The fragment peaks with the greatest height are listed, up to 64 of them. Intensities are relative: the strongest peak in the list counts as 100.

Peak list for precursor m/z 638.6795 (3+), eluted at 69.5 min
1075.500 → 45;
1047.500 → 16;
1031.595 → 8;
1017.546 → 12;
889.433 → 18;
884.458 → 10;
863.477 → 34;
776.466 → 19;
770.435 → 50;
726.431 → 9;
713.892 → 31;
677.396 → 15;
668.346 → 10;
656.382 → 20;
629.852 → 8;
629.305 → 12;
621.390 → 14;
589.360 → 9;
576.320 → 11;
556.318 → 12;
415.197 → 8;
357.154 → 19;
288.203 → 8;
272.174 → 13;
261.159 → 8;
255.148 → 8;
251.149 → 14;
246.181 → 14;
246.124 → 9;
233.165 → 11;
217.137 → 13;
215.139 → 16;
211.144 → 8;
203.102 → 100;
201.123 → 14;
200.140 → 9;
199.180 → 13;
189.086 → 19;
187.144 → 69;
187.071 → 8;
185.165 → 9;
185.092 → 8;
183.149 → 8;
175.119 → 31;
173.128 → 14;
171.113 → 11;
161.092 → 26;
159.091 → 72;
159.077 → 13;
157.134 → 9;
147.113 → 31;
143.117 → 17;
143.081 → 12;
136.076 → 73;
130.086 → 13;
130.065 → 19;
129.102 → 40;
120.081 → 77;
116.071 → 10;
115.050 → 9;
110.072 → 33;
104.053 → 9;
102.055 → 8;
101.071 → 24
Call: TSWLDGK[GG]HVVFGQVVK, firm
Mods: a diglycine remnant of ubiquitin on K7 | Chemical formula: C88H136N24O24 | Monoisotopic mass: 1913.0159 Da | Backbone bonds with an ion: 9 of 15 | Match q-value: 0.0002 | Source protein: Peptidyl-prolyl cis-trans isomerase CYP18-4 (CYP18-4, Q42406) | Location: 126-141 | Observed mass: 1913.017 Da | Order not fixed by the main ion series: T1-S2, G6-V9, F11-Q13
Ion assignments: y1 147.113, y2 246.181, y3 2+ 173.128, y6 677.396, y7 776.466, y11 2+ 656.382, y12 2+ 713.892, y13 2+ 770.435, y14 2+ 863.477, b2 189.086, b15 2+ 884.458, y1-H2O 129.102, y1-NH3 130.086, b3-H2O 357.154, a2 161.092, internal-WLD 415.197, immonium Q 101.071, immonium H 110.072, immonium F 120.081, immonium W 159.091

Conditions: Sample source (organism): Arabidopsis thaliana. Sample conditions: material: seedling; treatment: dexamethasone (DEX); dose: 10 uM; time: 6 h; medium: Murashige and Skoog medium; extract: ubiquitin remnant (K-ε-GG) peptide immunoprecipitation. The digestion used trypsin. Fragmentation was carried out by HCD, with Q Exactive Plus as the instrument.